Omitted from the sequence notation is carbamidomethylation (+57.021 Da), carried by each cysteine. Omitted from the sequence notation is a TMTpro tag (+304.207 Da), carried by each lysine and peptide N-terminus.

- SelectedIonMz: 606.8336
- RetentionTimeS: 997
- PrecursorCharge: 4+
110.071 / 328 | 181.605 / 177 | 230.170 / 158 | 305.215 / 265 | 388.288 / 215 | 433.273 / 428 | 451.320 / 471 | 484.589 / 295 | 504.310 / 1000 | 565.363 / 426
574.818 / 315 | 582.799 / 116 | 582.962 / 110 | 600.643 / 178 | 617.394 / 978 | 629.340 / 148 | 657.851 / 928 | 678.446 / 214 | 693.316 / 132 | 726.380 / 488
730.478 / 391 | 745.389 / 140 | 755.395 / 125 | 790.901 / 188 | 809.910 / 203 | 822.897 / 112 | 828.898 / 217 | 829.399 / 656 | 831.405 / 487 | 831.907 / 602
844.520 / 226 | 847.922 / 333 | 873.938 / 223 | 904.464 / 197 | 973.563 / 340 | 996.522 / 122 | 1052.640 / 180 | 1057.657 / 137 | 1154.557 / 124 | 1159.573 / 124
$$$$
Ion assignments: 451.320 (y1); 565.363 (y2); 678.446 (y3); 629.340 (y8++); 657.851 (y9++); 726.380 (y10++); 484.589 (y10+++); 790.901 (y11++); 847.922 (y12++); 904.464 (y13++); 996.522 (y15++); 433.273 (b1); 504.310 (b2); 617.394 (b3); 730.478 (b4); 844.520 (b5); 973.563 (b6); 809.910 (b12++); 873.938 (b13++); 110.071 (imm(H)); 305.215 (cleaved tag)
Possible identities:
#1 QALLNEHGATQEQLNK plus a sodium ion in place of a proton (+21.982 Da), site not determined - 0.90
Source protein: Hyaluronan mediated motility receptor (Hmmr, Q00547) | Taxon: Mus musculus | Neutral mass: 2423.305 Da

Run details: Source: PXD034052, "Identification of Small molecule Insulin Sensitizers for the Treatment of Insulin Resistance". Taxon: Mus musculus. Experimental condition: multiplex: pooled TMTpro-16plex channels of mixed experimental conditions. The proteins were cleaved with trypsin. Fragmentation by HCD; spectra measured on Orbitrap Eclipse.